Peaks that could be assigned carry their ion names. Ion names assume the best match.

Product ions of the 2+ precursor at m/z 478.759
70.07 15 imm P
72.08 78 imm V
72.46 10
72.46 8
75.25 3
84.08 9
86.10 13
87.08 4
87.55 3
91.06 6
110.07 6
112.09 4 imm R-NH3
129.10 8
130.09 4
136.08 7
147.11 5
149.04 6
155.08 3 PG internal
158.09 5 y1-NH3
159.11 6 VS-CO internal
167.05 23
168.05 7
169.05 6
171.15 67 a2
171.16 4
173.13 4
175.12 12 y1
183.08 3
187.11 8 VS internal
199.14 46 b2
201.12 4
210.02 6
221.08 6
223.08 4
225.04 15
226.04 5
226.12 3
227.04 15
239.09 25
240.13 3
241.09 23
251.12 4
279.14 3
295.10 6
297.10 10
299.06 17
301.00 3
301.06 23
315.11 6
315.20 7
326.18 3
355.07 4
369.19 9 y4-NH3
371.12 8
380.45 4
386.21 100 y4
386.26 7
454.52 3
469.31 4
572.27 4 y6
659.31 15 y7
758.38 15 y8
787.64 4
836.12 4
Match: VVVSADPGGR (99%)
Modifications: none | Theoretical neutral mass: 955.5087 Da | Explained intensity: 51% | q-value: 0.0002 | Source protein: Phosphoribosylformylglycinamidine synthase subunit PurL (purL, A0A0K2G9U4) | Protein positions: 674-683 | Order taken from the database: A5-D6, P7-G9

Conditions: Taxon: Nitrospira moscoviensis. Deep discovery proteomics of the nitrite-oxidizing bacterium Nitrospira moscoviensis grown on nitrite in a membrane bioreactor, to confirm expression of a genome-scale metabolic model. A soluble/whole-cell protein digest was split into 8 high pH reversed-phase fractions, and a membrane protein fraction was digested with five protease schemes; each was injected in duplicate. The sample: run type: fraction series; strain: M-1; genome: NZ_CP011801.1; material: cells; medium: NOB mineral salts medium with nitrite; setting: membrane bioreactor, steady state; extract: soluble protein fraction, high pH reversed-phase fractionated; fraction: high pH fraction 2. Proteins were proteolysed with trypsin. Instrument: Q Exactive.